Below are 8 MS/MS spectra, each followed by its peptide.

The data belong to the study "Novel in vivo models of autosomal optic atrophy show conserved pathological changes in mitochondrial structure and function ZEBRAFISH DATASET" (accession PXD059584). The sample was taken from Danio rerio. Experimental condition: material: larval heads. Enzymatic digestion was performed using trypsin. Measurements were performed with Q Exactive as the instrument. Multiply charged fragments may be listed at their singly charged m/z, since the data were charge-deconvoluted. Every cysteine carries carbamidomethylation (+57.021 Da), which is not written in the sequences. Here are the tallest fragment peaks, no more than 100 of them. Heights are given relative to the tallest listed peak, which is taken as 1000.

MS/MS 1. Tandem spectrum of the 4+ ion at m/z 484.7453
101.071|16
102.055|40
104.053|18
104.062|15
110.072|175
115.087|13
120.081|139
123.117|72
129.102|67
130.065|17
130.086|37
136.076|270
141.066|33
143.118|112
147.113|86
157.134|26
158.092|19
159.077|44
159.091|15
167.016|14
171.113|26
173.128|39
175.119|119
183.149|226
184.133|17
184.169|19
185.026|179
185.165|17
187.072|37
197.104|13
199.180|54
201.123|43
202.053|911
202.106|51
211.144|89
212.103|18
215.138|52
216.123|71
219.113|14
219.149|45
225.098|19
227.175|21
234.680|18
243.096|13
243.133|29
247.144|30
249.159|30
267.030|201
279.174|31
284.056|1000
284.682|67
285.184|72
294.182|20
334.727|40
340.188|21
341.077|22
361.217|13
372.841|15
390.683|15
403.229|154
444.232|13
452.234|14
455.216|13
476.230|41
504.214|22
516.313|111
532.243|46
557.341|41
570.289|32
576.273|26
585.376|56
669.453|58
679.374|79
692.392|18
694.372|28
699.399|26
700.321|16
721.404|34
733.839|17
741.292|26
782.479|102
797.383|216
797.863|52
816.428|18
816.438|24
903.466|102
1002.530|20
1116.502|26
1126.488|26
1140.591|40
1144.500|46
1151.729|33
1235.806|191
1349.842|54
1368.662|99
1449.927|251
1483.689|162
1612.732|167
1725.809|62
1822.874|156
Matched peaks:
  175.119 y1
  403.229 y3
  516.313 y4
  679.374 y5
  340.188 y5^2
  816.438 y6
  903.466 y7
  452.234 y7^2
  1002.530 y8
  1368.662 y12
  1483.689 y13
  1612.732 y14
  1725.809 y15
  1822.874 y16
  211.144 b2
  158.092 y1-NH3
  733.839 y13-NH3^2
  797.863 y14-H2O^2
  183.149 a2
  455.216 int(PLED)
  102.055 E immonium
  110.072 H immonium
  136.076 Y immonium
Peptide matches: {"IPLEDGGDHVSHYIVER": 0.99}
Modified residues: none
Chemical formula: C85H130N24O28
Intensity explained: 29%
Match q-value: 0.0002
Order taken from the database: G6-H9, V15-E16

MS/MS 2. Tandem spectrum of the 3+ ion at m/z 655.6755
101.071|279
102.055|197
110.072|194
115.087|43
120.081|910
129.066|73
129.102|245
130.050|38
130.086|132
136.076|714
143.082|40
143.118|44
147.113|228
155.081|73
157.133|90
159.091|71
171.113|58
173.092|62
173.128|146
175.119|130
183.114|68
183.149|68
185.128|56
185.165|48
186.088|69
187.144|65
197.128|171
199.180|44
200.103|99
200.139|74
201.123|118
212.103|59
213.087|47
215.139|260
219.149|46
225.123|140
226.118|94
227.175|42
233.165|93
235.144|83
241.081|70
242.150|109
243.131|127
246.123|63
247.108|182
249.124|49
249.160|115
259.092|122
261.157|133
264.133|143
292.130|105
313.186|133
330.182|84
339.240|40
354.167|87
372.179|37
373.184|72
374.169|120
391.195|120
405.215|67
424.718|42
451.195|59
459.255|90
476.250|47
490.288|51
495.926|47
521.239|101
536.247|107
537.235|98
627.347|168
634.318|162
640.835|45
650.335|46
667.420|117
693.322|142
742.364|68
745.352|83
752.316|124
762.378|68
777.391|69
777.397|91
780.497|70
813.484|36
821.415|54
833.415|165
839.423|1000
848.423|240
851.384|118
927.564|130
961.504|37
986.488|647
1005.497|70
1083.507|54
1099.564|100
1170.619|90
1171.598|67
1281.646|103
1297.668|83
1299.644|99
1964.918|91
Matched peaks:
  147.113 y1
  490.288 y4
  627.347 y5
  742.364 y6
  839.423 y7
  986.488 y8
  1099.564 y9
  1170.619 y10
  292.130 b2
  391.195 b3
  129.102 y1-H2O
  130.086 y1-NH3
  821.415 y7-H2O
  1281.646 y11-NH3
  640.835 y11-H2O^2
  373.184 b3-H2O
  374.169 b3-NH3
  536.247 b4-H2O
  537.235 b4-NH3
  777.391 b6-H2O
  848.423 b7-H2O
  961.504 b8-H2O
  101.071 a1
  264.133 a2
  157.133 int(AI-CO)
  185.128 int(AI)
  187.144 int(TL-CO)
  197.128 int(TL-H2O)
  200.103 int(QA)
  213.087 int(PD)
  215.139 int(TL)
  233.165 int(IF-CO)
  242.150 int(LQ)
  261.157 int(IF)
  313.186 int(LQA)
  405.215 int(YLQ)
  451.195 int(PDHT)
  476.250 int(YLQA)
  693.322 int(PDHTLE)
  102.055 E immonium
  110.072 H immonium
  120.081 F immonium
  136.076 Y immonium
Peptide matches: {"QYVYLQAIFPDHTLEK": 0.99}
Modified residues: none
Chemical formula: C93H137N21O26
Intensity explained: 63%
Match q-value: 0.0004
Order taken from the database: Q1-Y2, Y4-Q6, T13-E15

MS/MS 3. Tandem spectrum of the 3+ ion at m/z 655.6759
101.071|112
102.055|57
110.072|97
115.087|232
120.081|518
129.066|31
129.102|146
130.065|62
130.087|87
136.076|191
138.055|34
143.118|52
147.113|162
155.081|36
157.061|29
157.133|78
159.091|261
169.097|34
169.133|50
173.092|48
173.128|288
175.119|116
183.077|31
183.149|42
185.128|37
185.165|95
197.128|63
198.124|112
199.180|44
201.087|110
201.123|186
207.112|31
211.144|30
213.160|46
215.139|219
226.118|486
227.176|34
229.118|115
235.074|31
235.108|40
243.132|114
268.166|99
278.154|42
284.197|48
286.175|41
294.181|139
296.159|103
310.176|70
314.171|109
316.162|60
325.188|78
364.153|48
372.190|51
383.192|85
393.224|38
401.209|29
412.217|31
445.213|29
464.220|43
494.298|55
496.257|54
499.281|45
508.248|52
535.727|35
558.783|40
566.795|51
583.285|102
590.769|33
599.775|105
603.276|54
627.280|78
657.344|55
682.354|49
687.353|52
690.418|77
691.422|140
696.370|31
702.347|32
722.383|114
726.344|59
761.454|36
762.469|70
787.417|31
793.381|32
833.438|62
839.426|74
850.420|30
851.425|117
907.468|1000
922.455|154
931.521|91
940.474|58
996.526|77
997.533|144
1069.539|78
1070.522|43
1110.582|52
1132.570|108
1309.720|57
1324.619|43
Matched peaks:
  147.113 y1
  310.176 y2
  496.257 y3
  583.285 y4
  682.354 y5
  907.468 y7
  1132.570 y9
  566.795 y9^2
  235.108 b2
  833.438 b8
  129.102 y1-H2O
  130.087 y1-NH3
  793.381 y6-NH3
  316.162 b3-H2O
  445.213 b4-H2O
  702.347 b7-H2O
  207.112 a2
  268.166 int(GIP)
  325.188 int(PQV)
  412.217 int(PQVS)
  101.071 Q immonium
  102.055 E immonium
  120.081 F immonium
  136.076 Y immonium
  159.091 W immonium
Peptide matches: {"FSVEVTGIPQPQVSWYK": 0.99}
Modified residues: none
Chemical formula: C93H137N21O26
Intensity explained: 37%
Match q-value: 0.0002
Order taken from the database: F1-S2, V3-I8, P9-Q10, P11-Q12

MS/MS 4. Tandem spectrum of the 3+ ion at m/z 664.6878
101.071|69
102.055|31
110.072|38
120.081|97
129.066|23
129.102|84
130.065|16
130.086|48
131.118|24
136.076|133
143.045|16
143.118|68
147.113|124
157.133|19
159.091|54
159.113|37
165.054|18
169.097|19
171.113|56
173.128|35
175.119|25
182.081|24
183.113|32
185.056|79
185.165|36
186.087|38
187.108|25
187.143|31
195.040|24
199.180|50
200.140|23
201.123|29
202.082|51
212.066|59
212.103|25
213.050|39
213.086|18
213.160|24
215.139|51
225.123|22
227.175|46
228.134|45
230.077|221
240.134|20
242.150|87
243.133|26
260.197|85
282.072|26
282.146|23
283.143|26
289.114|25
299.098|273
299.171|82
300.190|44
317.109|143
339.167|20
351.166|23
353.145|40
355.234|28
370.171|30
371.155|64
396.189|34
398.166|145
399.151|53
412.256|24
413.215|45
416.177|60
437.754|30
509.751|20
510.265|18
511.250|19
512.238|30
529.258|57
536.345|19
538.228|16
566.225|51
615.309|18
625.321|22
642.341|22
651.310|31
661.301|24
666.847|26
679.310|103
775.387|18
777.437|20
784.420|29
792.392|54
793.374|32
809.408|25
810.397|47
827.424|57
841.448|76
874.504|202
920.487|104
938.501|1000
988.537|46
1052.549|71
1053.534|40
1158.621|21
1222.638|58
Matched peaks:
  147.113 y1
  260.197 y2
  187.143 y3^2
  536.345 y4
  784.420 y6
  841.448 y7
  938.501 y8
  1052.549 y9
  1222.638 y11
  230.077 b2
  317.109 b3
  416.177 b4
  529.258 b5
  642.341 b6
  827.424 b8
  129.102 y1-H2O
  130.086 y1-NH3
  874.504 y8-CH4SO
  920.487 y8-H2O
  666.847 y12-H2O^2
  212.066 b2-H2O
  213.050 b2-NH3
  299.098 b3-H2O
  398.166 b4-H2O
  399.151 b4-NH3
  511.250 b5-H2O
  512.238 b5-NH3
  625.321 b6-NH3
  809.408 b8-H2O
  810.397 b8-NH3
  202.082 a2
  289.114 a3
  143.118 int(GL-CO)
  159.113 int(SV-CO)
  169.097 int(SV-H2O)
  171.113 int(GL)
  185.165 int(VL-CO)
  186.087 int(QG)
  187.108 int(SV)
  199.180 int(LL-CO)
  200.140 int(LN-CO)
  212.103 int(NP)
  213.160 int(VL)
  227.175 int(LL)
  228.134 int(LN)
  242.150 int(LQ)
  299.171 int(LQG)
  300.190 int(SVL)
  355.234 int(LLQ)
  370.171 int(NPGT)
  412.256 int(LLQG)
  413.215 int(QGLN)
  566.225 int(PGTM(+15.99)Y)
  679.310 int(PGTM(+15.99)YI)
  101.071 Q immonium
  136.076 Y immonium
Peptide matches: {"DNSVLLQGLNPGTM(+15.99)YIIK": 0.99}
Modified residues: oxidation on M14
Chemical formula: C88H146N22O28S
Intensity explained: 77%
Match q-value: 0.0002
Order taken from the database: D1-N2, T13-M14

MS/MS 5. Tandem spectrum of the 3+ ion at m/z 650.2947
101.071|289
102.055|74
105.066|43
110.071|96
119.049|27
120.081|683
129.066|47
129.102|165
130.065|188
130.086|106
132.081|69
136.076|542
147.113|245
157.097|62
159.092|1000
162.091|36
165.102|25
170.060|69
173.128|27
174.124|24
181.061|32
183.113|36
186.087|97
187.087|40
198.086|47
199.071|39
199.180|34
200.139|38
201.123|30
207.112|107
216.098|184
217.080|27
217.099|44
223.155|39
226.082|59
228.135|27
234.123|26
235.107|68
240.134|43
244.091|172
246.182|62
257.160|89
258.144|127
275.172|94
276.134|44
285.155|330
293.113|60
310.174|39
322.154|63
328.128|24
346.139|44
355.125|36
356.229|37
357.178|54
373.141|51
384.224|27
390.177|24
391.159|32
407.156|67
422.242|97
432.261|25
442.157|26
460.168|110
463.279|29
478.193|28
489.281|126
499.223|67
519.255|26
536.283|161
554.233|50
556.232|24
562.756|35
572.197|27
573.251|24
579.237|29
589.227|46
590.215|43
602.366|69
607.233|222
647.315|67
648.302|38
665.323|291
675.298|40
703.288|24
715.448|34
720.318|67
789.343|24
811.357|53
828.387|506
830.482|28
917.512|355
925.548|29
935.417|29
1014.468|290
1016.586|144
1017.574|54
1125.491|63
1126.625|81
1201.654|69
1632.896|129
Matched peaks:
  147.113 y1
  275.172 y2
  422.242 y3
  536.283 y4
  665.323 y5
  828.387 y6
  1014.468 y7
  235.107 b2
  478.193 b4
  607.233 b5
  720.318 b6
  935.417 b8
  129.102 y1-H2O
  130.086 y1-NH3
  257.160 y2-H2O
  258.144 y2-NH3
  519.255 y4-NH3
  647.315 y5-H2O
  648.302 y5-NH3
  811.357 y6-NH3
  499.223 y7-NH3^2
  1125.491 y8-NH3
  562.756 y8-H2O^2
  217.099 b2-H2O
  346.139 b3-H2O
  589.227 b5-H2O
  590.215 b5-NH3
  703.288 b6-NH3
  789.343 b7-H2O
  207.112 a2
  579.237 a5
  173.128 int(LS-CO)
  183.113 int(LS-H2O)
  198.086 int(SQ-H2O)
  199.071 int(SE-H2O)
  201.123 int(LS)
  216.098 int(SQ)
  217.080 int(SE)
  226.082 int(EN-H2O)
  244.091 int(EN)
  276.134 int(FQ)
  293.113 int(YE)
  357.178 int(NEL)
  390.177 int(NFQ)
  391.159 int(ENF)
  407.156 int(YEN)
  460.168 int(SENE)
  101.071 Q immonium
  102.055 E immonium
  120.081 F immonium
  136.076 Y immonium
  159.092 W immonium
Peptide matches: {"FSENELSQWYENFQK": 0.99}
Modified residues: none
Chemical formula: C89H121N21O29
Intensity explained: 69%
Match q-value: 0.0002
Order taken from the database: F1-S2, E3-N4, S7-Q8

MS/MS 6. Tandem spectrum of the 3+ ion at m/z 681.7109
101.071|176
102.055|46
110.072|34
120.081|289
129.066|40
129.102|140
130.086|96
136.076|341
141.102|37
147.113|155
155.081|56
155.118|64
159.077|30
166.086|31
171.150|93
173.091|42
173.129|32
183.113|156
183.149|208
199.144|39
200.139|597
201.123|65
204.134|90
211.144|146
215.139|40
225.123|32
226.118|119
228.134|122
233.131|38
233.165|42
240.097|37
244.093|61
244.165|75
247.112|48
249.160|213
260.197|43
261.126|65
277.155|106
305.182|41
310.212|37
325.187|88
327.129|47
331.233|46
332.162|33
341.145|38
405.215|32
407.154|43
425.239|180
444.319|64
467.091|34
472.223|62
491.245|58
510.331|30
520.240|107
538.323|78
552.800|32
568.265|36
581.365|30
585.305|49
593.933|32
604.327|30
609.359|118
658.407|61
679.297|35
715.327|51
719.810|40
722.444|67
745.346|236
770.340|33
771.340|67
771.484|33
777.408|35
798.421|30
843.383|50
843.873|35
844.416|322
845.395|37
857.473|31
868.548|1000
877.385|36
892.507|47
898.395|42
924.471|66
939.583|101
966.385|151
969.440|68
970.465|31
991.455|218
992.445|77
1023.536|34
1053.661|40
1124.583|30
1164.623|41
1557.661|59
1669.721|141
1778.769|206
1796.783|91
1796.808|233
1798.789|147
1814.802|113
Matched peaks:
  147.113 y1
  260.197 y2
  331.233 y3
  444.319 y4
  658.407 y6
  771.484 y7
  868.548 y8
  939.583 y9
  277.155 b2
  405.215 b3
  520.240 b4
  745.346 b6
  844.416 b7
  991.455 b8
  129.102 y1-H2O
  130.086 y1-NH3
  249.160 a2
  310.212 int(PLV)
  325.187 int(PQV)
  332.162 int(M(+15.99)LA)
  341.145 int(QDP)
  407.154 int(YQD)
  425.239 int(PLVD)
  472.223 int(PQVM(+15.99))
  538.323 int(PLVDI)
  585.305 int(PQVM(+15.99)L)
  609.359 int(PLVDIA)
  101.071 Q immonium
  136.076 Y immonium
Peptide matches: {"IYQDPQVM(+15.99)LAPLVDIALK": 0.99}
Modified residues: oxidation on M8
Chemical formula: C94H155N21O27S
Intensity explained: 44%
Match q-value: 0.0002
Order taken from the database: I1-Y2, P5-Q6, V13-D14

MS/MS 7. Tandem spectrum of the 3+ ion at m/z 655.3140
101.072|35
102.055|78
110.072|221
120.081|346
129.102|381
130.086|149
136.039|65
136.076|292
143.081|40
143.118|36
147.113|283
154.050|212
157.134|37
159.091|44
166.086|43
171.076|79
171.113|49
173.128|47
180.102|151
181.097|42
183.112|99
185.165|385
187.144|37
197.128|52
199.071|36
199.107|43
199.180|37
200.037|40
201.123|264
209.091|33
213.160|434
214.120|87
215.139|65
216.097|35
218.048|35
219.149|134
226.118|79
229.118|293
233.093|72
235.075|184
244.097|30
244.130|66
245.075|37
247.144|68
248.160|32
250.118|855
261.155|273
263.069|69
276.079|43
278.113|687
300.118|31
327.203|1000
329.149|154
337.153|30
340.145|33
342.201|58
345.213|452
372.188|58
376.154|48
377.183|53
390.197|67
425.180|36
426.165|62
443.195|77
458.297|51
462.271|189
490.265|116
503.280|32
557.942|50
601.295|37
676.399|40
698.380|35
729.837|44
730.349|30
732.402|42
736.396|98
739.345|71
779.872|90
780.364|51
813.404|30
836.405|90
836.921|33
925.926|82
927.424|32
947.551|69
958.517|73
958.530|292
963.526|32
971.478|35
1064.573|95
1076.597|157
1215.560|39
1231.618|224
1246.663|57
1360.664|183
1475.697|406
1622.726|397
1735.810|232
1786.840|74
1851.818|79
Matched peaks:
  147.113 y1
  261.155 y2
  390.197 y3
  503.280 y4
  958.530 y8
  1231.618 y11
  1360.664 y12
  1475.697 y13
  1622.726 y14
  1735.810 y15
  925.926 y16^2
  229.118 b2
  342.201 b3
  129.102 y1-H2O
  130.086 y1-NH3
  244.130 y2-NH3
  372.188 y3-H2O
  729.837 y13-NH3^2
  1786.840 y16-CH4SO
  201.123 a2
  376.154 int(DLM(+15.99))
  102.055 E immonium
Peptide matches: {"LDLM(+15.99)DEGTDARDILENK": 0.99}
Modified residues: oxidation on M4
Chemical formula: C80H134N22O33S
Intensity explained: 30%
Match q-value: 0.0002
Order taken from the database: G7-D9, A10-I13

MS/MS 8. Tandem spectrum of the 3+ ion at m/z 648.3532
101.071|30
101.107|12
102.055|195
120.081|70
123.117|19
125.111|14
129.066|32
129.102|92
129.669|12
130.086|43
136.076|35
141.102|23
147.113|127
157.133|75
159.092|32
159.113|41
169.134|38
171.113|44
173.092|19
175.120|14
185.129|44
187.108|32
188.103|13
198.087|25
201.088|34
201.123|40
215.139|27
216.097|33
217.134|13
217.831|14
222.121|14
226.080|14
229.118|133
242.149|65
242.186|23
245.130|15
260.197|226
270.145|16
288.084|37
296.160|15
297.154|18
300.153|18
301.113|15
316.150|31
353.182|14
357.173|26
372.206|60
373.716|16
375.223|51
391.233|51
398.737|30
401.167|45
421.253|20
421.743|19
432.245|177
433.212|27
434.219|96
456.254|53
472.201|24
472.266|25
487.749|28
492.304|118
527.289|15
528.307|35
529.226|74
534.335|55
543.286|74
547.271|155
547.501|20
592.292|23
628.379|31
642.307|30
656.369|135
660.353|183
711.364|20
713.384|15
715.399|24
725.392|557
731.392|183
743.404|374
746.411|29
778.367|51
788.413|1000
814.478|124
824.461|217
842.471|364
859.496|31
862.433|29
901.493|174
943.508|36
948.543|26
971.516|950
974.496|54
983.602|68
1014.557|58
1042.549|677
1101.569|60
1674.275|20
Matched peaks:
  147.113 y1
  260.197 y2
  375.223 y3
  432.245 y4
  547.271 y5
  660.353 y6
  731.392 y7
  788.413 y8
  901.493 y9
  1101.569 y11
  456.254 b4
  543.286 b5
  656.369 b6
  743.404 b7
  372.206 b7^2
  842.471 b8
  421.743 b8^2
  971.516 b9
  1042.549 b10
  129.102 y1-H2O
  130.086 y1-NH3
  242.186 y2-H2O
  713.384 y7-H2O
  725.392 b7-H2O
  824.461 b8-H2O
  628.379 a6
  814.478 a8
  1014.557 a10
  101.071 int(GA-CO)
  129.066 int(GA)
  157.133 int(AL-CO)
  159.113 int(SV-CO)
  171.113 int(GI)
  173.092 int(EA-CO)
  185.129 int(AL)
  187.108 int(SV)
  201.088 int(EA)
  201.123 int(SL)
  229.118 int(VE)
  242.149 int(ALG)
  288.084 int(DGD)
  300.153 int(GIE)
  316.150 int(SVE)
  357.173 int(GALD)
  401.167 int(LDGD)
  101.107 K immonium
  102.055 E immonium
Peptide matches: {"RGIESLSVEALGALDGDLK": 0.99}
Modified residues: none
Chemical formula: C83H143N23O30
Intensity explained: 82%
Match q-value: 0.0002
Order taken from the database: R1-E4